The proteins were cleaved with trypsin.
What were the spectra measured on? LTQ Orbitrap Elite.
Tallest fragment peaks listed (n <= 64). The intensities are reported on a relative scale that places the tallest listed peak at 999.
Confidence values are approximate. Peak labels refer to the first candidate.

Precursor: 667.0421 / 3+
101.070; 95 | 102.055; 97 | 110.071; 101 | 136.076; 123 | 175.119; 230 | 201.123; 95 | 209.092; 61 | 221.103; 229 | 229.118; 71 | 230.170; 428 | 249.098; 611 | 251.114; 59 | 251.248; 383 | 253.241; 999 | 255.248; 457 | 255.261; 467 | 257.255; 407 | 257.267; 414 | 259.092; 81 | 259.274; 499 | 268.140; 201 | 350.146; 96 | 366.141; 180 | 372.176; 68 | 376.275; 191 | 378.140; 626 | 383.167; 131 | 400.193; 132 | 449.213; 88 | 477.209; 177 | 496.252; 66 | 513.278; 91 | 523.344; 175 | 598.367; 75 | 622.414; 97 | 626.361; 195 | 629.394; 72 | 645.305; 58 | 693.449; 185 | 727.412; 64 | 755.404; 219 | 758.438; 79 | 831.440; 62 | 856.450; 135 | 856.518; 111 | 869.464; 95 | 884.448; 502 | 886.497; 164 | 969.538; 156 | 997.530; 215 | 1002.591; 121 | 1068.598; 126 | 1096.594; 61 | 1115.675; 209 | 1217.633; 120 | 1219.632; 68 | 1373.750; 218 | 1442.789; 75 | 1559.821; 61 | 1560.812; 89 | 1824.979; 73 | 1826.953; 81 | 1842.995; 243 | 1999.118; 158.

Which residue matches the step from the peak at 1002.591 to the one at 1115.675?
Observed difference: 113.084. Matching residue: leucine or isoleucine (L/I). Residue mass: 113.084.

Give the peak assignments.
175.119	y1
1002.591	y6
1115.675	y7
1373.750	y9
400.193	b3
513.278	b4
626.361	b5
755.404	b6
884.448	b7
997.530	b8
1096.594	b9
629.394	y3-NH3
758.438	y4-NH3
886.497	y5-NH3
268.140	b2-NH3
383.167	b3-NH3
496.252	b4-NH3
101.070	a1
598.367	a5
727.412	a6
856.450	a7
969.538	a8
1068.598	a9
1999.118	precursor
372.176	IEE internal
102.055	imm(E)
230.170	cleaved tag

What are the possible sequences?
QRDLIEELVQENK[TMT6plex]R - 0.99

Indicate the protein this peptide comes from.
Vitellogenin (MGAL_10B083961, A0A8B6F3S5), residues 1343 to 1356.

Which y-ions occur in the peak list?
y1, y6, y7 and y9.

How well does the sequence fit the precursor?
m/z (calc) = 667.0426; error = -0.8 ppm.

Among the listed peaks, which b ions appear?
b3, b4, b5, b6, b7, b8 and b9.